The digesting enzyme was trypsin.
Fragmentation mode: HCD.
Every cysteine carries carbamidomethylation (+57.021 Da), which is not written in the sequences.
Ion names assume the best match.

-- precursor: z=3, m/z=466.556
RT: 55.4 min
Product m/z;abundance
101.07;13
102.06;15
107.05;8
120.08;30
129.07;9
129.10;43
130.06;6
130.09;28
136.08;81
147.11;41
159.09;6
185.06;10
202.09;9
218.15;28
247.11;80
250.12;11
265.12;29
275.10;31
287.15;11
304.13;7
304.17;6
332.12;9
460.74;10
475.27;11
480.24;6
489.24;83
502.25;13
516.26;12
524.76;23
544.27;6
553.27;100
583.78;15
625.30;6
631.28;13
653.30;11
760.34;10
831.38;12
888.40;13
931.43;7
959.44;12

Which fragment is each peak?
ion	m/z
internal GA-CO	101.07
a1	102.06
internal GA	129.07
y1-H2O	129.10
y1-NH3	130.09
imm(Y)	136.08
y1	147.11
imm(W)	159.09
y2	218.15
a2	265.12
b2-H2O	275.10
b3-H2O	332.12
y8²⁺	460.74
y4	475.27
y9-H2O²⁺	480.24
y9²⁺	489.24
y10²⁺	524.76
y11-H2O²⁺	544.27
y11²⁺	553.27

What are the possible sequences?
EYGAGSSRDWAAK (confidence 0.99)

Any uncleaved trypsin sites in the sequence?
Cleavage did not occur after R8; the total is 1.